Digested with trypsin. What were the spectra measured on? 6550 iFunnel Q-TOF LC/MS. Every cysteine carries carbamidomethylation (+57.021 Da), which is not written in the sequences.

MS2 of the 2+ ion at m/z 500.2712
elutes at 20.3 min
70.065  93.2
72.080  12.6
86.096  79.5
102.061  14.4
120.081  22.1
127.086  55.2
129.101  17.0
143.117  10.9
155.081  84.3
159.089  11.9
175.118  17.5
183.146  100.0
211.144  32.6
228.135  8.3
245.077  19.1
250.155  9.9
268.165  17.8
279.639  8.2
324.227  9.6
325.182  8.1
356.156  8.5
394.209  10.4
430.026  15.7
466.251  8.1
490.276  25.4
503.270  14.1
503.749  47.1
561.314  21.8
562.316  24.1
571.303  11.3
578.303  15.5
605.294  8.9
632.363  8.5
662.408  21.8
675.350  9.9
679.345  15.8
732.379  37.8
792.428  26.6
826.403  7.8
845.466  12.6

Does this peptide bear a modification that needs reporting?
No, there is none to report.

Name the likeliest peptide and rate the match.
* GPLGNAPAFR	high

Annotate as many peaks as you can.
Imm-P: 70.065
b2: 155.081
Imm-L/I: 86.096
a2: 127.086
y7: 732.379
internal PL: 211.144
y4: 490.276
Imm-F: 120.081
y5: 561.314
b3: 268.165
y1: 175.118
y8: 845.466
b3-H2O: 250.155
y6: 675.350
b4: 325.182

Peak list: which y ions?
y1, y4, y5, y6, y7 and y8.

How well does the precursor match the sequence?
The calculated m/z equals 500.2722; accordingly, the error equals -1.9 ppm.

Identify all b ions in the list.
b2, b3 and b4.